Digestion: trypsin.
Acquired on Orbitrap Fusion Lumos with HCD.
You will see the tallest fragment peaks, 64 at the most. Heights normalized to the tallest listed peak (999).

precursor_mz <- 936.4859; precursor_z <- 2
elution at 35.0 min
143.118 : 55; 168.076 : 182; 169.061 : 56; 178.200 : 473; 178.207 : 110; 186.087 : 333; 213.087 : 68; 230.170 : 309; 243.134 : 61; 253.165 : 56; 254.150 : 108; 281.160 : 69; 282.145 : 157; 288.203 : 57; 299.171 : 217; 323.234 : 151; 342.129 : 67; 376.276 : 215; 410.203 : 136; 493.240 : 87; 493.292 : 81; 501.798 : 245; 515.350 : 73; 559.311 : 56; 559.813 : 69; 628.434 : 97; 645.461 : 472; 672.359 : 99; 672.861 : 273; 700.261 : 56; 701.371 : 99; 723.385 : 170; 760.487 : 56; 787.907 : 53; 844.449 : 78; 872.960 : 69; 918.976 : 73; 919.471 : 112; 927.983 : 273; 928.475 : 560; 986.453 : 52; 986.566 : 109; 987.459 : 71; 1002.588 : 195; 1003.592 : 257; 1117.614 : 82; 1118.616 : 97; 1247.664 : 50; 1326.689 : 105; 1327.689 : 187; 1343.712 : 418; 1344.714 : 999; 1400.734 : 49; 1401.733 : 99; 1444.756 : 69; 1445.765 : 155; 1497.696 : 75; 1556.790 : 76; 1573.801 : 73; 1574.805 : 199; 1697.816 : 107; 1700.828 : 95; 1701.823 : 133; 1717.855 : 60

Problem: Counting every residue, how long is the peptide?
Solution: Length: 14 residues.

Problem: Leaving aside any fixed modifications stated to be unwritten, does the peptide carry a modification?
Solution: Yes; a TMT 6/10/11-plex tag on K14.

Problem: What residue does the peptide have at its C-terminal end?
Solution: The residue is lysine (K).

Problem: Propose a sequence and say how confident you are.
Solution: QGIETPEDQNDLRK[TMT6plex]
Est. probability: 99%
Alternatives: nothing close

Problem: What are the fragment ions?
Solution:
  645.461 y3
  1343.712 y9
  186.087 b2
  230.170 intact tag
  299.171 b3
  376.276 y1
  1002.588 y6
  168.076 b2-H2O
  282.145 b3-NH3
  410.203 b4-H2O
  1326.689 y9-NH3
  672.359 y9++
  628.434 y3-NH3
  1118.616 y7 isotope
  1117.614 y7
  515.350 y2-NH3
  1573.801 y11
  559.813 y7++ isotope
  1444.756 y10
  281.160 b3-H2O
  342.129 int PED
  760.487 y4
  559.311 y7++
  169.061 b2-NH3